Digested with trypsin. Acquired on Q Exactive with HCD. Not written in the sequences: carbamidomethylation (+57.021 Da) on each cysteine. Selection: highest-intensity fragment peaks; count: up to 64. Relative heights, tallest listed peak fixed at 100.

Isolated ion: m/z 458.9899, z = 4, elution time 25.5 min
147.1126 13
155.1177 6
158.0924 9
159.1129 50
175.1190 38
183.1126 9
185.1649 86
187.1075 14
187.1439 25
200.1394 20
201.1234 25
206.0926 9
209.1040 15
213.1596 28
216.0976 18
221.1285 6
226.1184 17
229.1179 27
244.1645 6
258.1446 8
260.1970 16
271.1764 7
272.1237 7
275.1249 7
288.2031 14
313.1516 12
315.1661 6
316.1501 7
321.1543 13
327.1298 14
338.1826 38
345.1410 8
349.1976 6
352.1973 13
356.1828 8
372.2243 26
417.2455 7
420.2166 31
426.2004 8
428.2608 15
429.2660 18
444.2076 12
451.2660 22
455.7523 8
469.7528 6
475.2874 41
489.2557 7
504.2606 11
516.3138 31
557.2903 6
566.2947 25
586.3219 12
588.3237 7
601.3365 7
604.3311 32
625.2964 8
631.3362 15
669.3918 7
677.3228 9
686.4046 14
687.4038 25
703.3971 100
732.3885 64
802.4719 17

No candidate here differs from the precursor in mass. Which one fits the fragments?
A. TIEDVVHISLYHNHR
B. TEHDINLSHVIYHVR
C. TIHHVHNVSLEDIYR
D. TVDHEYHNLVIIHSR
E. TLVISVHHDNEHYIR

C = TIHHVHNVSLEDIYR.

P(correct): 0.99
Marked peaks: 175.12 [y1], 338.18 [y2], 451.27 [y3], 566.29 [y4], 352.20 [b3], 489.26 [b4], 588.32 [b5], 420.22 [b7(2+)], 469.75 [b8(2+)], 158.09 [y1-NH3], 321.15 [y2-NH3], 677.32 [y5-H2O], 504.26 [b9-H2O(2+)], 187.14 [a2]